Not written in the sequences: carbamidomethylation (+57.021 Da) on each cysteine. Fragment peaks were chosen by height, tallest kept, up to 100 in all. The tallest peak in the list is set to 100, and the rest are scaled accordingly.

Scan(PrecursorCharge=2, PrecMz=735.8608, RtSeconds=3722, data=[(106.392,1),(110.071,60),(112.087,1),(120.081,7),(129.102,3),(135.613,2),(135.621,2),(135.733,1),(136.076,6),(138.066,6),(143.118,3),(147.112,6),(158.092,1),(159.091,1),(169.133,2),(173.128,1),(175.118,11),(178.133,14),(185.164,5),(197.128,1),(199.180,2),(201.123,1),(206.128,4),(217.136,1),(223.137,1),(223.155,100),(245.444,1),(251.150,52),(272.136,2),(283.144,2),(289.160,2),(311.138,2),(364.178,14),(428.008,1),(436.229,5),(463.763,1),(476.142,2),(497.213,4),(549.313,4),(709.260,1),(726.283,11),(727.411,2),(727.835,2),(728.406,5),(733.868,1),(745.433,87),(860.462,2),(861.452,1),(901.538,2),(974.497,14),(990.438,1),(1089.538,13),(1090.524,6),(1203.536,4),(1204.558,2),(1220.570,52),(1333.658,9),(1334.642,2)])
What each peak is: 175.118 = y(1), 289.160 = y(2), 436.229 = y(3), 549.313 = y(4), 745.433 = y(6), 860.462 = y(7), 974.497 = y(8), 1089.538 = y(9), 1220.570 = y(10), 1333.658 = y(11), 251.150 = b(2), 497.213 = b(4), 726.283 = b(6), 158.092 = y(1)-NH3, 272.136 = y(2)-NH3, 728.406 = y(6)-NH3, 1203.536 = y(10)-NH3, 364.178 = b(3)-H2O, 709.260 = b(6)-NH3, 223.155 = a(2), 169.133 = internal-PV-CO, 197.128 = internal-PV, 476.142 = internal-MDND, 110.071 = immonium H, 112.087 = immonium R-NH3, 120.081 = immonium F
Plausible peptides:
  HIMDNDPVLFNR | 0.99
Mods: none
Molecular formula: C64H99N19O19S
Monoisotopic mass: 1469.7085 Da
Precursor mass error: -1.0 ppm
Bonds covered: 10 of 11
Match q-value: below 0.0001
Protein match: DNA-directed RNA polymerase II subunit RPB1 (RPO21, P04050)
Organism: Saccharomyces cerevisiae
Measured neutral mass: 1469.707 Da
Stretches of unproven order: P7-V8

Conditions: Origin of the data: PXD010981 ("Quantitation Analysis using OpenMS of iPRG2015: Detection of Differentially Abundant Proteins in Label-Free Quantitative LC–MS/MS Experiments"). Source organism: Saccharomyces cerevisiae. Recorded for this sample: strain: S288c (ATCC 204508); material: tryptic digest of whole cells with spiked-in protein digests; spike-in mixture: sample 1. Protease for the digest: trypsin. These are HCD spectra acquired on Q Exactive.